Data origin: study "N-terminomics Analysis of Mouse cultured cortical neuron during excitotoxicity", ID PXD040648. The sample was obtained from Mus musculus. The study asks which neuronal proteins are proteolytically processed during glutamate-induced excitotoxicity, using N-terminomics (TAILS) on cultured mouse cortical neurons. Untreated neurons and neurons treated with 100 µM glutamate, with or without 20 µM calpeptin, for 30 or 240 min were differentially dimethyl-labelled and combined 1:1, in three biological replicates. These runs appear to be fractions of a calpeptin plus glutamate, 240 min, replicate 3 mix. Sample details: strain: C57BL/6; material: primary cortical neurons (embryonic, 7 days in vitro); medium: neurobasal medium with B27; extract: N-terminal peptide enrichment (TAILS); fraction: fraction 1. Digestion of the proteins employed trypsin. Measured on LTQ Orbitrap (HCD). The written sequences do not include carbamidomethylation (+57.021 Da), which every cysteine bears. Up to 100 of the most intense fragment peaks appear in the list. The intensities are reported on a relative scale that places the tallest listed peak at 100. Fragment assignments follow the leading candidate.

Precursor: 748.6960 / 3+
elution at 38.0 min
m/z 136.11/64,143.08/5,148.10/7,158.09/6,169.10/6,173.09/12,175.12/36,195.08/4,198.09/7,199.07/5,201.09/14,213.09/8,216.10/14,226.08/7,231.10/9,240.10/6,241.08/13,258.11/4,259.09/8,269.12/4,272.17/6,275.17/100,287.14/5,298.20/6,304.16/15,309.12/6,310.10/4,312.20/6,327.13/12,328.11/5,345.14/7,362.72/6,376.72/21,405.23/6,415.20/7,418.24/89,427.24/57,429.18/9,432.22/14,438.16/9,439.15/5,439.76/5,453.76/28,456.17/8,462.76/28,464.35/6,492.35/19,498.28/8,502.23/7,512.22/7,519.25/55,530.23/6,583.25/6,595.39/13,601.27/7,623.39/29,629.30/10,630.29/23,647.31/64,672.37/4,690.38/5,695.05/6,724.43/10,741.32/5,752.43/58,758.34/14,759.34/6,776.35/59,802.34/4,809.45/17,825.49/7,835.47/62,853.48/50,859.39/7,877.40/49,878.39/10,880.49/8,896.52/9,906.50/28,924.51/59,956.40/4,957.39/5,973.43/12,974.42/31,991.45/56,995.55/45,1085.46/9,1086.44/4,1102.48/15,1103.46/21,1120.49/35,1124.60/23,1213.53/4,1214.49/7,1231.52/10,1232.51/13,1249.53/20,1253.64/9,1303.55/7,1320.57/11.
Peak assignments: 175.12 y(1), 304.16 y(2), 432.22 y(3), 519.25 y(4), 647.31 y(5), 776.35 y(6), 877.40 y(7), 991.45 y(8), 1120.49 y(9), 1249.53 y(10), 1320.57 y(11), 492.35 b(4), 623.39 b(5), 312.20 b(5)^2, 752.43 b(6), 376.72 b(6)^2, 853.48 b(7), 427.24 b(7)^2, 924.51 b(8), 462.76 b(8)^2, 995.55 b(9), 498.28 b(9)^2, 1124.60 b(10), 1253.64 b(11), 158.09 y(1)-NH3, 287.14 y(2)-NH3, 415.20 y(3)-NH3, 502.23 y(4)-NH3, 629.30 y(5)-H2O, 630.29 y(5)-NH3, 758.34 y(6)-H2O, 859.39 y(7)-H2O, 973.43 y(8)-H2O, 974.42 y(8)-NH3, 1102.48 y(9)-H2O, 1103.46 y(9)-NH3, 1231.52 y(10)-H2O, 1232.51 y(10)-NH3, 1303.55 y(11)-NH3, 802.34 y(14)-H2O^2, 835.47 b(7)-H2O, 418.24 b(7)-H2O^2, 906.50 b(8)-H2O, 453.76 b(8)-H2O^2, 136.11 a(1), 464.35 a(4), 595.39 a(5), 724.43 a(6), 825.49 a(7), 896.52 a(8), 143.08 int(AA), 169.10 int(PA), 173.09 int(TA), 198.09 int(NT-H2O), 201.09 int(AE), 213.09 int(ET-H2O), 216.10 int(NT), 231.10 int(ET), 240.10 int(EQ-H2O), 241.08 int(EE-H2O), 258.11 int(EQ), 259.09 int(EE), 327.13 int(ENT-H2O), 345.14 int(ENT), 429.18 int(PAME), 530.23 int(PAMET), 601.27 int(PAMETA)
Call: [Dimethyl:2H(4)]-MK[Dimethyl:2H(4)]PAMETAAEENTEQSQER
Estimated confidence: 90%
Modified residues: a deuterated dimethyl label on the N-terminus and a deuterated dimethyl label on K2; Elemental formula: C90H142[2H]8N26O36S2; Monoisotopic mass: 2243.0650 Da; Error: +0.5 ppm; Share of listed intensity explained: 83%; Backbone bonds with an ion: 15 of 18; Protein match: Neuronal membrane glycoprotein M6-b (Gpm6b, P35803); Measured neutral mass: 2243.066 Da; Residues whose order the peaks leave open: M1-A4